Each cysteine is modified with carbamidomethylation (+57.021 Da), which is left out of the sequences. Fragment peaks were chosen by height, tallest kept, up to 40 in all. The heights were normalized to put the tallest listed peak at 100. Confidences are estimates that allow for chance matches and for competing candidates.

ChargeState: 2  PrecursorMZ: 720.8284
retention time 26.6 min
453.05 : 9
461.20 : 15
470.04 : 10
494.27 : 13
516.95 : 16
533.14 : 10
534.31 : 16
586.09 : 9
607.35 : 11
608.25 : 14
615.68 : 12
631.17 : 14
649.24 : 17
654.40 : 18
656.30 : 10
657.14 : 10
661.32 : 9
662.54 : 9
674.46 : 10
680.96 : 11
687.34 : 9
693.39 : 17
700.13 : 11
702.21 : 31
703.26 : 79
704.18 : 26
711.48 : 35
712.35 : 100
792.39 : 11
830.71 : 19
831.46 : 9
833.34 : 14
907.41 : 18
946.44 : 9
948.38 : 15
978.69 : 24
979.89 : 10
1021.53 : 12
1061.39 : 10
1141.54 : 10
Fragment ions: 534.31 -> y5, 649.24 -> y6 +D, 833.34 -> y8 +LA, 946.44 -> y9 +L, 608.25 -> b6, 792.39 -> b8 +LA, 907.41 -> b9 +D, 1141.54 -> b11 +AY, 703.26 -> b7-18, 693.39 -> a7, 711.48 -> parent-18^2, 704.18 -> b7-18 isotope
Possible identities:
* NGADHLLADAYSGH, 90%
Mods: none
Chemical formula: C61H89N19O22
Mass error: -0.5 ppm
Matched intensity: 37%
Backbone bonds with an ion: 5 of 13
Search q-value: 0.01
From protein: NMDA receptor synaptonuclear signaling and neuronal migration factor (NSMF, Q6X4W1)
Taxon: Homo sapiens
Specificity: one end was not made by the enzyme
Residues the ladder does not order: N1-H5, L7-A8, A10-Y11, S12-H14

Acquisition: Sample organism: Homo sapiens. Protease: trypsin. The mass spectrometer used was Orbitrap Fusion Lumos, with CID as the fragmentation method. Fragment m/z values are accurate only to about 0.5.